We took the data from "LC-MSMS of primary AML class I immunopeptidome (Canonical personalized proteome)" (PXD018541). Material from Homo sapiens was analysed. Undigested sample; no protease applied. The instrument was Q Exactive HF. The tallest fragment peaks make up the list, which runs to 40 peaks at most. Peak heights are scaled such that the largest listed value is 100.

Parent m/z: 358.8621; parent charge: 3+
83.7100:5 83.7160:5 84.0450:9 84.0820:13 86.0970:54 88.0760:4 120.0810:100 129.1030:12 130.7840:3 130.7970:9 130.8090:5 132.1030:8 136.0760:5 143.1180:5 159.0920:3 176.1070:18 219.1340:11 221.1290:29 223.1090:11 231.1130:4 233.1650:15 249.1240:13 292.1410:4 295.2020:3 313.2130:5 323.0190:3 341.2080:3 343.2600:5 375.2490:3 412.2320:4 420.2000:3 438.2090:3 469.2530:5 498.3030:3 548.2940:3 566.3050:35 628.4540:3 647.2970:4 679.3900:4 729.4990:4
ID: FTFLPGHQK (0.99)
Molecular formula: C52H75N13O12
Protein match: Protein CNPPD1 (CNPPD1, Q9BV87)
Organism: Homo sapiens
Precursor neutral mass: 1073.564 Da
Peak assignments: [(120.0810, "imm. F"), (86.0970, "imm. L/I"), (566.3050, "y5"), (221.1290, "a2"), (84.0820, "imm. K-NH3"), (249.1240, "b2"), (129.1030, "y1-H2O"), (84.0450, "imm. Q-NH3"), (469.2530, "y4"), (679.3900, "y6"), (292.1410, "internal PGH"), (412.2320, "y3"), (231.1130, "b2-H2O"), (420.2000, "internal PGHQ")]